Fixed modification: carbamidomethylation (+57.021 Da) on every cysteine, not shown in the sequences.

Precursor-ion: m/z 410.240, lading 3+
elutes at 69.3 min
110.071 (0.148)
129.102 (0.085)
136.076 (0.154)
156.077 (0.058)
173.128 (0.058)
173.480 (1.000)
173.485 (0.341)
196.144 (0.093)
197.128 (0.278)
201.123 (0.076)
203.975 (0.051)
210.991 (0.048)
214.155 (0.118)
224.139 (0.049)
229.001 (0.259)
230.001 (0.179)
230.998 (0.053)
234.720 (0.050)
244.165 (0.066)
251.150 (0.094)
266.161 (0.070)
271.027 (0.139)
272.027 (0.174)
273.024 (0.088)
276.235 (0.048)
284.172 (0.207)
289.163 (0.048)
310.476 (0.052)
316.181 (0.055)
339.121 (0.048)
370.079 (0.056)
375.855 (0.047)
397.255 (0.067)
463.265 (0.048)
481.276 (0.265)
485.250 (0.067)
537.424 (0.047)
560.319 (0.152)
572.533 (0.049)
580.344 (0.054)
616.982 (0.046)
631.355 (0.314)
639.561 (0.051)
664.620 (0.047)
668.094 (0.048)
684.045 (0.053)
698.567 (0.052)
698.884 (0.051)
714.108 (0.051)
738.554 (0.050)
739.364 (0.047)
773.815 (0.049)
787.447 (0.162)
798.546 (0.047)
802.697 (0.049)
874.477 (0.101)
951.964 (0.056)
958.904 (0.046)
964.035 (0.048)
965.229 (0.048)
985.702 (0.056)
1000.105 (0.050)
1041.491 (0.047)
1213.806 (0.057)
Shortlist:
1) QILSGVAYLHK (0.99)
Molecular formula: C57H93N15O15
Matched intensity: 31%
Bonds covered: 6 of 10
Observed mass: 1227.698 Da
Fragment assignments: y5 631.36, b5-H2O 481.28, y2 284.17, y7 787.45, immonium Y 136.08, y4 560.32, immonium H 110.07, a2 214.16, y8 874.48, y1-H2O 129.10, y2-H2O 266.16, y3 397.26, int. AYLH 485.25, y5++ 316.18, b6-H2O 580.34, b2-H2O 224.14

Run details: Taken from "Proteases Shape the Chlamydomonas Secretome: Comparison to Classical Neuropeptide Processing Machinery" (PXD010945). The sample was sourced from Chlamydomonas reinhardtii. Soluble mating secretome separated by SDS-PAGE, gel slices in-gel digested with trypsin; nanoUPLC C18 reversed-phase, 3-35% acetonitrile gradient, Orbitrap Fusion DDA; Mascot search. Conditions of this sample: material: soluble secretome of mating gametes; extract: SDS-PAGE gel slice, tryptic digest. Cleaved with trypsin. MS/MS on Orbitrap Fusion, fragmentation by HCD.